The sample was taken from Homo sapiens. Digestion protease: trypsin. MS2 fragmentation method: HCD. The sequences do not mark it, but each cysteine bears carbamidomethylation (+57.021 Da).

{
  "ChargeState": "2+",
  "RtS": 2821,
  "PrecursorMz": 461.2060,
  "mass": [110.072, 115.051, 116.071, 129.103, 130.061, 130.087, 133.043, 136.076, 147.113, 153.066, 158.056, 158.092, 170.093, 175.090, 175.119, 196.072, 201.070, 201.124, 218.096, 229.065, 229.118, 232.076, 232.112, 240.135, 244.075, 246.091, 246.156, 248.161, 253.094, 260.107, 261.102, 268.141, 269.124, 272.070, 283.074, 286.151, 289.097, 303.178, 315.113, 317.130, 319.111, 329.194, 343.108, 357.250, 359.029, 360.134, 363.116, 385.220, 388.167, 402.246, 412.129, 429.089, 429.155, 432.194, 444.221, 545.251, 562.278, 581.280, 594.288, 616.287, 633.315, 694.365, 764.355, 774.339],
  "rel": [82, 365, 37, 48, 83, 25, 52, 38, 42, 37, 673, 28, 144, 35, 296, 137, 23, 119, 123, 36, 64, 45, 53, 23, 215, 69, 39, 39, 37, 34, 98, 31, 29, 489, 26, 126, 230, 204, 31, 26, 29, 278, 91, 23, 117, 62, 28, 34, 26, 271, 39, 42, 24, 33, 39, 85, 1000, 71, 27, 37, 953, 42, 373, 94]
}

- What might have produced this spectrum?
  [+43.0058]-NMACVQR
Chance of being right: 99%

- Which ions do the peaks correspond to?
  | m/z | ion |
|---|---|
| 175.119 | y1 |
| 303.178 | y2 |
| 402.246 | y3 |
| 562.278 | y4 |
| 633.315 | y5 |
| 764.355 | y6 |
| 158.056 | b1 |
| 289.097 | b2 |
| 360.134 | b3 |
| 158.092 | y1-NH3 |
| 286.151 | y2-NH3 |
| 385.220 | y3-NH3 |
| 545.251 | y4-NH3 |
| 616.287 | y5-NH3 |
| 272.070 | b2-NH3 |
| 343.108 | b3-NH3 |
| 130.061 | a1 |
| 261.102 | a2 |
| 232.076 | int(AC) |
| 232.112 | int(CV-CO) |
| 260.107 | int(CV) |
| 363.116 | int(MAC) |
| 388.167 | int(CVQ) |
| 133.043 | imm(C(cam)) |